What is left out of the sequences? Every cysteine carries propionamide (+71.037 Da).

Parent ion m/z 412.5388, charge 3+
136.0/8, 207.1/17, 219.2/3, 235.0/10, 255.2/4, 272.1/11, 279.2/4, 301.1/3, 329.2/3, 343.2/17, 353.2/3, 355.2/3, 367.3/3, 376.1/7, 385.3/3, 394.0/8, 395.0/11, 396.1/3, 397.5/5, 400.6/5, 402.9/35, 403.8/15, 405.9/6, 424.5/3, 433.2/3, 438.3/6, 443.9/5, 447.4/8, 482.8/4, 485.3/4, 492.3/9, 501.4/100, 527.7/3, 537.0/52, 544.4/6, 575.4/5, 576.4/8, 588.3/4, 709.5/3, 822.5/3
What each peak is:
272.1: y2 +PR
343.2: y3 +A
485.3: y5 +AA
329.2: y7(2+) +GD
443.9: y9(2+) +KT
501.4: y10(2+) +D
537.0: y11(2+) +A
235.0: b2 +YA
376.1: b7(2+)
447.4: b9(2+) +AA
482.8: b10(2+) +A
255.2: y2-NH3
492.3: y10-H2O(2+)
402.9: b8-H2O(2+)
207.1: a2
136.0: Imm-Y
Assignment: YADKTGDAAAPR
Estimated confidence: 99%
Close rivals: n/a
Modifications: none
Chemical formula: C52H82N16O19
Precursor mass error: +0.3 ppm
Intensity explained: 72%
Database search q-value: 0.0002
Residues the ladder does not order: K4-T5, G6-D7, P11-R12

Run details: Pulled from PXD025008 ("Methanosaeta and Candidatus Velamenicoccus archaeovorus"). Sample conditions: run type: fraction series; organism: Methanosaeta and Candidatus Velamenicoccus archaeovorus (enrichment culture); material: cells; medium: methanogenic medium with limonene as carbon source; extract: 10 000 S pellet (10kS cells); fraction: gel slice 02. Protease for the digest: trypsin. Peptides were fragmented with CID and the spectra were recorded on LTQ Orbitrap Velos. The fragment scans are low resolution (about ±0.5 m/z).